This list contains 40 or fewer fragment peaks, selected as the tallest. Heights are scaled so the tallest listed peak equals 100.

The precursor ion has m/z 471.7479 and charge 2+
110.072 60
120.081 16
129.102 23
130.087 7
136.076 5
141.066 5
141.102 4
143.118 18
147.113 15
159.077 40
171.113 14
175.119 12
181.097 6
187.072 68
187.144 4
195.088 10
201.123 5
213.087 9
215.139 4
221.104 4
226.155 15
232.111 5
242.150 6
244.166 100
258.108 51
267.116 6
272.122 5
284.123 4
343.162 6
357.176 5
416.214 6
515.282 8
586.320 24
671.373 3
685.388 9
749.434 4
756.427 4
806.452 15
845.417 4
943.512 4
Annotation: 147.113 = y_1 +K, 244.166 = y_2 +P, 416.214 = y_4 +GD, 515.282 = y_5 +V, 586.320 = y_6 +A, 685.388 = y_7 +V, 756.427 = y_8 +A, 187.072 = b_2 +DA, 258.108 = b_3 +A, 357.176 = b_4 +V, 129.102 = y_1-H2O, 130.087 = y_1-NH3, 226.155 = y_2-H2O, 159.077 = a_2, 143.118 = int. AV-CO, 171.113 = int. AV, 213.087 = int. DP, 242.150 = int. AAV, 272.122 = int. VGD, 343.162 = int. AVGD
Interpretation: DAAVAVGDPK, 0.99
Formula: C40H67N11O15
Calculated mass: 941.4818 Da
Precursor mass error: -0.6 ppm
Matched intensity: 71%
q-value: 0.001
Precursor neutral mass: 941.481 Da

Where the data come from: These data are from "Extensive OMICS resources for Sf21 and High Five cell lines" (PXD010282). Species listed for the study: Spodoptera frugiperda and Trichoplusia ni. Recorded for this sample: strain: Sf21; material: cells; extract: tryptic peptides, high pH reversed-phase prefractionated; method: MaxQuant Andromeda peak list, HCD FTMS. The enzyme used for digestion was trypsin. Where isotope peaks gave a fragment's charge, it was converted to its singly charged m/z.